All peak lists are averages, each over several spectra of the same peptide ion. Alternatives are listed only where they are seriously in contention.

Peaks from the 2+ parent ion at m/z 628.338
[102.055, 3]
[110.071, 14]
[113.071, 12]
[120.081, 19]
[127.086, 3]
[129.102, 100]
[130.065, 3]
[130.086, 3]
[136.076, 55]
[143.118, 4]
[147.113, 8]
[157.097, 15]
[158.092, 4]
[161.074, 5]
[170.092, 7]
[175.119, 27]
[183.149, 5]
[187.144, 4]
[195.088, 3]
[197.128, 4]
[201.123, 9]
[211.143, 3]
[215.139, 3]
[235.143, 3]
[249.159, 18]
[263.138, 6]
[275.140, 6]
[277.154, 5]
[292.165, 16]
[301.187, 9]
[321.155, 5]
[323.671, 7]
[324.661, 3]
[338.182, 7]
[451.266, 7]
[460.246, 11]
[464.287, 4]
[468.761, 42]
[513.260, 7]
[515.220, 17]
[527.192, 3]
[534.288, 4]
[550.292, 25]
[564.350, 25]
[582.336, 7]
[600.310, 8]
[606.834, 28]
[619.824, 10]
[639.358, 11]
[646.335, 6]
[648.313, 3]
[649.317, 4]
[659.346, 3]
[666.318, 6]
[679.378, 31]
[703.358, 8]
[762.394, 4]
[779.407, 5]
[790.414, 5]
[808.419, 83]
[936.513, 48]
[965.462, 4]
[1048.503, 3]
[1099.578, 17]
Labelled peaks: 175.119 [y1 +R] | 338.182 [y2 +Y] | 451.266 [y3 +I] | 564.350 [y4 +L] | 679.378 [y5 +D] | 808.419 [y6 +E] | 936.513 [y7 +K] | 468.761 [y7^2+] | 1099.578 [y8 +Y] | 550.292 [y8^2+] | 157.097 [b1 +(+43.01)-L] | 158.092 [y1-NH3] | 321.155 [y2-NH3] | 790.414 [y6-H2O] | 460.246 [y7-NH3^2+] | 129.102 [a1] | 292.165 [a2] | 619.824 [precursor-NH3^2+] | 249.159 [internal-IY-CO] | 277.154 [internal-IY] | 102.055 [E immonium] | 136.076 [Y immonium]
ID: (+43.01)-LYKEDLIYR
Certainty: almost certain, 99%
Modifications: carbamylation on the N-terminus; Formula: C58H90N14O17; Theoretical neutral mass: 1254.6608 Da

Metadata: The analysed material came from Escherichia coli. MS2 fragmentation method: HCD.